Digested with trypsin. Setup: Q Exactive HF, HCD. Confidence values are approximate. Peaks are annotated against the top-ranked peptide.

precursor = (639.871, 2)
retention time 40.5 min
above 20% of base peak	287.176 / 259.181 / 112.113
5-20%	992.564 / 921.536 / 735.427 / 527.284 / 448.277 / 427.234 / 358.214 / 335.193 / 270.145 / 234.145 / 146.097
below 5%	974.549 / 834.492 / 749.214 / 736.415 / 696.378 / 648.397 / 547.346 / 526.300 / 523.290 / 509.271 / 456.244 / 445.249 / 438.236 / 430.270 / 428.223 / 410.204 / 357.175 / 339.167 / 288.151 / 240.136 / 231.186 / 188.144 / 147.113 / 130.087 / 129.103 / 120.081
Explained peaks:
147.113 → y1 +K
234.145 → y2 +S
335.193 → y3 +T
448.277 → y4 +L
547.346 → y5 +V
648.397 → y6 +T
735.427 → y7 +S
834.492 → y8 +V
921.536 → y9 +S
992.564 → y10 +A
287.176 → b2 +(+26.02)-FL
358.214 → b3 +A
445.249 → b4 +S
129.103 → y1-18
130.087 → y1-17
430.270 → y4-18
974.549 → y10-18
427.234 → b4-18
526.300 → b5-18
146.097 → a1
259.181 → a2
120.081 → F immonium
What it could be:
1. (+26.02)-FLASVSTVLTSK 0.80
2. none of these 0.20